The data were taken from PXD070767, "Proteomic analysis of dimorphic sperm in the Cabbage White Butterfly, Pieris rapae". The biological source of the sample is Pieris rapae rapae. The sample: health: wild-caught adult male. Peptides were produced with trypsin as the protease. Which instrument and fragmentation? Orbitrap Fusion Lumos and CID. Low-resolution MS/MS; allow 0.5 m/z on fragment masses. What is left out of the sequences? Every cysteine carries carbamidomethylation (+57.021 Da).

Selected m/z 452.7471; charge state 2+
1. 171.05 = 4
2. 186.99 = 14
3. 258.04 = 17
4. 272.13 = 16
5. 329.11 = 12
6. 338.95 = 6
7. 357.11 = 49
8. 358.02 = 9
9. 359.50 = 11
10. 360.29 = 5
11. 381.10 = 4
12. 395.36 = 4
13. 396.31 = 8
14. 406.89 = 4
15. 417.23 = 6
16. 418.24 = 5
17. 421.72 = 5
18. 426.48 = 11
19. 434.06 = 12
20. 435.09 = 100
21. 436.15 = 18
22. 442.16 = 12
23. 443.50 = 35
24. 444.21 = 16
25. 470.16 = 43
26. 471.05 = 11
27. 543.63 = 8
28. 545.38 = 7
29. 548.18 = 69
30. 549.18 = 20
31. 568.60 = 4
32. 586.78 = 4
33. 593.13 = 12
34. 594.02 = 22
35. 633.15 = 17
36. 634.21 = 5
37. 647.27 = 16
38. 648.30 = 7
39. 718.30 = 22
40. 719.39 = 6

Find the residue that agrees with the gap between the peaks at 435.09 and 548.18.
For a gap of 113.09, the match is leucine or isoleucine (L/I), with residue mass 113.08.

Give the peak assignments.
272.13 y2 +PR; 435.09 y3 +Y; 548.18 y4 +L; 647.27 y5 +V; 718.30 y6 +A; 186.99 b2 +GE; 258.04 b3 +A; 357.11 b4 +V; 470.16 b5 +L; 633.15 b6 +Y; 417.23 y3-H2O; 329.11 a4; 442.16 a5; 443.50 precursor-H2O++; 358.02 b4 13C; 436.15 y3 13C; 471.05 b5 13C; 549.18 y4 13C; 634.21 b6 13C; 648.30 y5 13C; 719.39 y6 13C

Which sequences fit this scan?
1) GEAVLYPR (prob. 99%)

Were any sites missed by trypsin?
The peptide contains none.

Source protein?
Peptidase M14 domain-containing protein (PIBRA_LOCUS7168, A0A9P0TKP4, Pieris brassicae), residues 354 to 361; it is shared, with other genes numbering 1.

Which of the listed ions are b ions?
b2, b3, b4, b5 and b6.